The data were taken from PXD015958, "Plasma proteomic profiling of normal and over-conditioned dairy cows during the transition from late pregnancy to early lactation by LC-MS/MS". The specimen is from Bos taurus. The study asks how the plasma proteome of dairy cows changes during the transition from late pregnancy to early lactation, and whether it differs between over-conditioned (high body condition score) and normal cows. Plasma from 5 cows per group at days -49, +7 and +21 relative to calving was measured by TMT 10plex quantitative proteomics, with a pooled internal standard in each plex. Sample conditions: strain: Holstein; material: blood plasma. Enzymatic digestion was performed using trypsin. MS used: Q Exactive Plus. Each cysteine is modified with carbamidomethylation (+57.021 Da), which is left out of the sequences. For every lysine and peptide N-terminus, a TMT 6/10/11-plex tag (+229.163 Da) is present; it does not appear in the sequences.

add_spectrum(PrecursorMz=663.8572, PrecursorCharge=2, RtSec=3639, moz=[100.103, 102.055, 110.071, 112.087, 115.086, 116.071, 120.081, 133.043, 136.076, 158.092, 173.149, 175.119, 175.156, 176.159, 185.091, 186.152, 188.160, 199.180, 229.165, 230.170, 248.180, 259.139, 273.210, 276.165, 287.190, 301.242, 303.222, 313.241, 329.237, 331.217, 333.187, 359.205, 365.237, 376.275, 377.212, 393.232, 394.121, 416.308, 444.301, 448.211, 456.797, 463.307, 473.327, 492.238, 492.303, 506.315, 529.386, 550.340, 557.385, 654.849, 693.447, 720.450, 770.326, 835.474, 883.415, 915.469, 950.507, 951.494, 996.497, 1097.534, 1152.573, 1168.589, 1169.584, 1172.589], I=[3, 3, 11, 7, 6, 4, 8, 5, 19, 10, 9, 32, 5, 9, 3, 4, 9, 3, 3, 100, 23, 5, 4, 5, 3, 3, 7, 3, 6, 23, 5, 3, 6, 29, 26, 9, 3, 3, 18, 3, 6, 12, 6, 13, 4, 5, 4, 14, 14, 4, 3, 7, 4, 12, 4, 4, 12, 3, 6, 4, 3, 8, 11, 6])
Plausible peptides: no peptide assigned
Neutral mass: 1325.700 Da